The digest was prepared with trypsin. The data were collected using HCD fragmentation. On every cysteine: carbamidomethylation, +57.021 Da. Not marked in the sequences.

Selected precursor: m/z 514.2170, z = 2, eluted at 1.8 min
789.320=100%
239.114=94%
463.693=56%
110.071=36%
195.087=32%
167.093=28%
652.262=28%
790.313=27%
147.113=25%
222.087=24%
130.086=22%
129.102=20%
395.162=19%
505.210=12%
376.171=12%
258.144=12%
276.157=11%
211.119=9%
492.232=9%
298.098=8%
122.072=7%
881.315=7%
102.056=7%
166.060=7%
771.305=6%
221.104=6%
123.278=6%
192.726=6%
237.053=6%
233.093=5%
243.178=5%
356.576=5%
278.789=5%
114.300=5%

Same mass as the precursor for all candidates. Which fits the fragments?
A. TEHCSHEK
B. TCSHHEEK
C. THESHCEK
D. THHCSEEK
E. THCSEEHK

Chosen: D (THHCSEEK). b and y ion matches: 4 for A, 4 for B, 7 for C, 10 for D and 6 for E.

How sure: 99%
Fragment ions: 102.06 E immonium, 110.07 H immonium, 129.10 y1-H2O, 130.09 y1-NH3, 147.11 y1, 211.12 a2, 221.10 b2-H2O, 239.11 b2, 258.14 y2-H2O, 276.16 y2, 298.10 int HC, 376.17 b3, 395.16 y6^2, 463.69 y7^2, 492.23 y4, 505.21 precursor-H2O^2, 652.26 y5, 771.31 y6-H2O, 789.32 y6, 881.32 b7